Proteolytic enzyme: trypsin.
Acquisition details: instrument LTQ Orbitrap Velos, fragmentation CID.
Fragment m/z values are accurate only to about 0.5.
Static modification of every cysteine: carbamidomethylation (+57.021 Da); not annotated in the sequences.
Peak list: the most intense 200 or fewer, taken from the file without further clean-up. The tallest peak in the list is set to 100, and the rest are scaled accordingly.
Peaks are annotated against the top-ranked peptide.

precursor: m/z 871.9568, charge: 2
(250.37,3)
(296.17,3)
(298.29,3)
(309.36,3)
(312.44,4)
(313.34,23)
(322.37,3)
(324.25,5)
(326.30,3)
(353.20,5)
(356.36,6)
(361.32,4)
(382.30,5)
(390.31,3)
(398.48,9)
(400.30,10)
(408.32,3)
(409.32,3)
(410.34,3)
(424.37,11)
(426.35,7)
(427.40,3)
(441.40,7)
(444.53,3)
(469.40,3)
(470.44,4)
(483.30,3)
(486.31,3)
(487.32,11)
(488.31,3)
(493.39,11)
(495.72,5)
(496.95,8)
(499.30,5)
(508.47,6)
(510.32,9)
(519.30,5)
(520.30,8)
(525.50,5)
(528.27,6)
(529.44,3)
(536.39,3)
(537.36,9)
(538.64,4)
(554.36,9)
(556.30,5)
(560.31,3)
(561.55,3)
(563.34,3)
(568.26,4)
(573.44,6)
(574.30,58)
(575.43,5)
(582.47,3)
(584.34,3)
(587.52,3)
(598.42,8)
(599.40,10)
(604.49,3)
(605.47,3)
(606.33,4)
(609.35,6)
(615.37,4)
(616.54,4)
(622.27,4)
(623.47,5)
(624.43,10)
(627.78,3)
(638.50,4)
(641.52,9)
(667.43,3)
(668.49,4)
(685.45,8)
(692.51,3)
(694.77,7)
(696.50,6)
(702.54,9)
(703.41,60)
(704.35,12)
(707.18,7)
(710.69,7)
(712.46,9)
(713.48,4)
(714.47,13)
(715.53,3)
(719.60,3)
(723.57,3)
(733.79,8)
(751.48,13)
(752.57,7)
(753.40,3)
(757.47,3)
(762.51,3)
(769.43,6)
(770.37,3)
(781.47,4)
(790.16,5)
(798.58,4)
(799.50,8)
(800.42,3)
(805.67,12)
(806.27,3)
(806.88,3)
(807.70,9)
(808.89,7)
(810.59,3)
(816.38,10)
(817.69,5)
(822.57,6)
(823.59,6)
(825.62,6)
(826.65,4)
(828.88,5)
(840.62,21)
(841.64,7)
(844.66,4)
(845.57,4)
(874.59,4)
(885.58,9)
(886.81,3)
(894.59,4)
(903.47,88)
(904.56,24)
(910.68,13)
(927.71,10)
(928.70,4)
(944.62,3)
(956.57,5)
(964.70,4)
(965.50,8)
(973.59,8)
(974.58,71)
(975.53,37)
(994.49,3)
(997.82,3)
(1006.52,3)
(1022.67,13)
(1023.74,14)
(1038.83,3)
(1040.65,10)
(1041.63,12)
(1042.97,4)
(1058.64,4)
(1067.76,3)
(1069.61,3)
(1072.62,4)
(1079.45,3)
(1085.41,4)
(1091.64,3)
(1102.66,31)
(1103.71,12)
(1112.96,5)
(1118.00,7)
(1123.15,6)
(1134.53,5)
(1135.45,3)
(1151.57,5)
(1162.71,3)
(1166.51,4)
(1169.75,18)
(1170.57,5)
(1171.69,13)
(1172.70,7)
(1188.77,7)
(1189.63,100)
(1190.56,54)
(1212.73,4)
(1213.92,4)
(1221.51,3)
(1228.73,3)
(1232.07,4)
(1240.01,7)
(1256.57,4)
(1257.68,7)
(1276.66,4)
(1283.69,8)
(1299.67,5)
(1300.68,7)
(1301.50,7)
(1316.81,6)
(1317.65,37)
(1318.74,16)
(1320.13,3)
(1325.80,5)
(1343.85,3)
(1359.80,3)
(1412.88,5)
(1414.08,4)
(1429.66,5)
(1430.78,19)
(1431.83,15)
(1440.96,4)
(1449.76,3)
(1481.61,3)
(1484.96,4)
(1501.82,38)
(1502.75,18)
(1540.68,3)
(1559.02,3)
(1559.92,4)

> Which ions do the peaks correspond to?
400.30 (y3); 487.32 (y4); 574.30 (y5); 703.41 (y6); 816.38 (y7); 903.47 (y8); 974.58 (y9); 1102.66 (y10); 1189.63 (y11); 1317.65 (y12); 1501.82 (y14); 426.35 (b4); 554.36 (b5); 641.52 (b6); 769.43 (b7); 840.62 (b8); 927.71 (b9); 1040.65 (b10); 1169.75 (b11); 1343.85 (b13); 382.30 (y3-H2O); 556.30 (y5-H2O); 799.50 (y7-NH3); 885.58 (y8-H2O); 956.57 (y9-H2O); 1171.69 (y11-H2O); 1299.67 (y12-H2O); 1300.68 (y12-NH3); 408.32 (b4-H2O); 536.39 (b5-H2O); 537.36 (b5-NH3); 623.47 (b6-H2O); 624.43 (b6-NH3); 751.48 (b7-H2O); 822.57 (b8-H2O); 1022.67 (b10-H2O); 313.34 (y2 or b3); 1430.78 (y13 or b14); 488.31 (y4 M+1); 575.43 (y5 M+1); 704.35 (y6 M+1); 770.37 (b7 M+1); 800.42 (y7-NH3 M+1); 841.64 (b8 M+1); 904.56 (y8 M+1); 928.70 (b9 M+1); 975.53 (y9 M+1); 1103.71 (y10 M+1); 1170.57 (b11 M+1); 1190.56 (y11 M+1); 1318.74 (y12 M+1); 1502.75 (y14 M+1)

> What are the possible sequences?
LQALQSQASLESSSQR[Label:13C(6)15N(4)] (0.99)

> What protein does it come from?
Glutamine and serine-rich protein 1 (Qser1, A0A338P6K9), residues 624 to 639.

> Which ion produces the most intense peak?
The peak at m/z 1189.63 comes from y11, that is, the last 11 residues (SQASLESSSQR), charge 1+.